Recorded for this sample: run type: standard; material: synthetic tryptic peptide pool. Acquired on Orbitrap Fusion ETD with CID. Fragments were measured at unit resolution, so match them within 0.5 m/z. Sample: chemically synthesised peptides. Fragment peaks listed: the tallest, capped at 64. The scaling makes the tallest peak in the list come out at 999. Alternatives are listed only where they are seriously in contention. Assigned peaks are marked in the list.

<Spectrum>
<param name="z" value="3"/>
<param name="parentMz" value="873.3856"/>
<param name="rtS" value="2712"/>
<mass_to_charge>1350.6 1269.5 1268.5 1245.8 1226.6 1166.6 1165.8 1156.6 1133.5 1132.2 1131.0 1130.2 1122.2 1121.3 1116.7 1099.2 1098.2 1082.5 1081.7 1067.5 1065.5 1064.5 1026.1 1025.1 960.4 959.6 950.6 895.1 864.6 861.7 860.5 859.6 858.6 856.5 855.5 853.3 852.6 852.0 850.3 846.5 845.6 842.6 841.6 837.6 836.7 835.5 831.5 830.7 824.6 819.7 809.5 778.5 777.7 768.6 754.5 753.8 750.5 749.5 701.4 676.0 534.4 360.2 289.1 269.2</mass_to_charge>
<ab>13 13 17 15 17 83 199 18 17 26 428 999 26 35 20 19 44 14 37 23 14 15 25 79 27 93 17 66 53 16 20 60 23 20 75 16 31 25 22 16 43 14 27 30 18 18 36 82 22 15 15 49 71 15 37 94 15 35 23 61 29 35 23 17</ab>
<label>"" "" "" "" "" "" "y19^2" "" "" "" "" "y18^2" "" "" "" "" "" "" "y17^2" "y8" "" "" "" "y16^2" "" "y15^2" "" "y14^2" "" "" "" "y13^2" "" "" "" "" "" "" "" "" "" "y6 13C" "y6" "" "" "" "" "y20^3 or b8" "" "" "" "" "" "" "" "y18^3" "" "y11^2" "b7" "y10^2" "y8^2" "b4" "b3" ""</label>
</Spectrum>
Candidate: AGC[Carbamidomethyl]APLMEAYGFPWPEM[Oxidation]LHC[Carbamidomethyl]HK (secure, 99%)
Modified residues: carbamidomethylation on C3, oxidation on M17 and carbamidomethylation on C20 | Monoisotopic mass: 2617.1375 Da | Intensity explained: 55% | Backbone bonds with an ion: 11 of 21